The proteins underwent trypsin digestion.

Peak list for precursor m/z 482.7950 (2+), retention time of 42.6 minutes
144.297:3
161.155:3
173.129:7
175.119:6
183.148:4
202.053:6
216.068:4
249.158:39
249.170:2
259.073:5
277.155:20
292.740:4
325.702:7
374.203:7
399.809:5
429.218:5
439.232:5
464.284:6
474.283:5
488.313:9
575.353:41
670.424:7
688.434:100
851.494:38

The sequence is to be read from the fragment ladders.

Charge 2+ and m/z 482.7950 put the neutral mass of the precursor at 963.575 Da.

y ladder as read from the C-terminus, with water plus a proton (19.018) as the base:
y1 175.119: +156.101 = R
y? 488.313: +313.194 = an open gap
y? 575.353: +87.040 = S
y? 688.434: +113.081 = L/I
y? 851.494: +163.060 = Y
What remains between the final y ion and the whole peptide (MH+)? 113.09 = L/I

So far the sequence reads LYLS(313.194 Da)R, with masses in place of the unread parts. Mass does not tell L from I, so L stands for either.

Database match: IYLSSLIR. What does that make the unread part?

313.194: SLI, 313.200 by calculation
Peptide mass: 963.575 Da (calculated).

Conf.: 0.99
Peak assignments:
175.119: y1
488.313: y4
575.353: y5
688.434: y6
851.494: y7
277.155: b2
670.424: y6-H2O
249.158: a2
474.283: parent-NH3++